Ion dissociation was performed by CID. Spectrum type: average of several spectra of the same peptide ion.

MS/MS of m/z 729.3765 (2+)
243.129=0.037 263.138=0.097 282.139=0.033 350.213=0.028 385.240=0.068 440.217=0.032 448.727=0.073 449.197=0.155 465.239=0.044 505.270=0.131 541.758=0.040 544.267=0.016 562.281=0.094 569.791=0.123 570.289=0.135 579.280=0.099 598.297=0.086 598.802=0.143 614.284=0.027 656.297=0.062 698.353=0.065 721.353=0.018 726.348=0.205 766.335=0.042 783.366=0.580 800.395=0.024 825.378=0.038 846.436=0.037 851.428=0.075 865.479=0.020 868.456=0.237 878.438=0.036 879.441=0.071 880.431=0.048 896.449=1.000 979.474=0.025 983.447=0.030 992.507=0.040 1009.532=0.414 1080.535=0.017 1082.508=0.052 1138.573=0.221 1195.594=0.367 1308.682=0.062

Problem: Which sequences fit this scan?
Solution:
#1 VIHDNFGIIEGLM [99%]

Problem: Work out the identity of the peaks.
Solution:
243.129 → internal-IE
263.138 → y2
350.213 → b3
440.217 → b8-NH3(2+)
448.727 → b8(2+)
449.197 → y4
465.239 → b4
505.270 → b9(2+)
544.267 → y5-H2O
562.281 → y5
569.791 → b10(2+)
570.289 → b10(2+) 13C
579.280 → b5
598.297 → b11(2+)
614.284 → y11-H2O(2+)
698.353 → a6
726.348 → b6
766.335 → b7-NH3
783.366 → b7
868.456 → a8
878.438 → b8-H2O
879.441 → y8
880.431 → y8 13C
896.449 → b8
992.507 → b9-NH3
1009.532 → b9
1138.573 → b10
1195.594 → b11
1308.682 → b12

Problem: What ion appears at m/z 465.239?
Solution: That peak, m/z 465.239, is b4: the first 4 residues (VIHD), charge 1+.

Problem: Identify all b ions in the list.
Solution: b3, b4, b5, b6, b7, b8, b9, b10, b11 and b12.

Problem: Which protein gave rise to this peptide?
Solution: Glyceraldehyde-3-phosphate dehydrogenase 2, cytosolic (GAPC2, Q09054), residues 165 to 177.

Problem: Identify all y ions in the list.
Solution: y2, y4, y5 and y8.